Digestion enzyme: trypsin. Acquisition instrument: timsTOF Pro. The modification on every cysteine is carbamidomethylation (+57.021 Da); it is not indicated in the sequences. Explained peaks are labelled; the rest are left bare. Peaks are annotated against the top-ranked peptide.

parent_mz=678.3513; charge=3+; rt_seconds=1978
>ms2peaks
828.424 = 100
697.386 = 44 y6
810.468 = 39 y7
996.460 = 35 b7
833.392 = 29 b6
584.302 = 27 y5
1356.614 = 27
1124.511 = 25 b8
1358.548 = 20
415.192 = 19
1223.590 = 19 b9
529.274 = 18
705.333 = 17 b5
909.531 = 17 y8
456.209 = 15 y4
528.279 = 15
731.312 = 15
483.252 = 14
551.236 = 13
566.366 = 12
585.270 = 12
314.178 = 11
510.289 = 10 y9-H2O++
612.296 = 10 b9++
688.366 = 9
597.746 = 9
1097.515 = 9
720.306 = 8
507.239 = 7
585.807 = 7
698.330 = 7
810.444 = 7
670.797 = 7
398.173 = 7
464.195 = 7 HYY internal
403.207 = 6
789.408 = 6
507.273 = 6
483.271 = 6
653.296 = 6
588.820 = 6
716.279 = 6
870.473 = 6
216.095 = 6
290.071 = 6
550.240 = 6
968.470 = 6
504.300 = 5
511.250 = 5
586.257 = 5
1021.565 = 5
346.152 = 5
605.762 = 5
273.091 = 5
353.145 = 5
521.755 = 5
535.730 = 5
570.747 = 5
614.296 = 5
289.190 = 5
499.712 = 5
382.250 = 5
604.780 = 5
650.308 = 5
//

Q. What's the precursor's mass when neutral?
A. Evaluating 3 × (m/z − 1.00728) gives 2032.032 Da.

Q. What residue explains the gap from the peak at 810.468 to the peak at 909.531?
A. They sit 99.063 apart, and that matches valine (V) (residue mass 99.068).

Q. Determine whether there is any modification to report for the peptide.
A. The answer is no.

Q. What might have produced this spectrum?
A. LQHYYQYQVILKPNPE [0.99]

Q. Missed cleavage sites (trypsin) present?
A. No, none.

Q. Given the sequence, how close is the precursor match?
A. The calculated value is m/z 678.3545, and the resulting error is -4.8 ppm.